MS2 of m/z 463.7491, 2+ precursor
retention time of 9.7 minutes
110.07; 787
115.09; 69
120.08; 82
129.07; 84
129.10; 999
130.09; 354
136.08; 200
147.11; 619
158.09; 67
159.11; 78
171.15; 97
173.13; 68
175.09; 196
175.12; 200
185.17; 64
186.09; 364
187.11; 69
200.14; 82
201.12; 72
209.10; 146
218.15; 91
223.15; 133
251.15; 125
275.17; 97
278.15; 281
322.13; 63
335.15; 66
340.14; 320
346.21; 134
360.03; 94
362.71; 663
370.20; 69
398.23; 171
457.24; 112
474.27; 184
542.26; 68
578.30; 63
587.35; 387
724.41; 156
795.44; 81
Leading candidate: MAHIQAGAK - 99%
Elemental formula: C39H67N13O11S
Calculated monoisotopic mass: 925.4804 Da
Intensity explained: 75%
Bond coverage: 8 of 8
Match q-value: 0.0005
Peptide ends: one end was not made by the enzyme
Order not fixed by the main ion series: none
Peak annotations: 110.07 is imm(H) | 129.07 is internal AG | 129.10 is y1-H2O+ | 130.09 is y1-NH3+ | 147.11 is y1+ | 175.09 is a2+ | 200.14 is y2-H2O+ | 201.12 is y2-NH3+ | 209.10 is internal AH | 218.15 is y2+ | 223.15 is internal HI-CO | 251.15 is internal HI | 275.17 is y3+ | 322.13 is b3-H2O+ | 340.14 is b3+ | 346.21 is y4+ | 362.71 is y7++ | 398.23 is y8++ | 457.24 is y5-NH3+ | 474.27 is y5+ | 587.35 is y6+ | 724.41 is y7+ | 795.44 is y8+

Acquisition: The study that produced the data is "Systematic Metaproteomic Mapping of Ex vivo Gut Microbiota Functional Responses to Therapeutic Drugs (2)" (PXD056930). Sample conditions: organism: human gut metagenome; material: feces (ex vivo cultured gut microbiota). Digested with trypsin. Data were collected with HCD fragmentation on Orbitrap Exploris 480.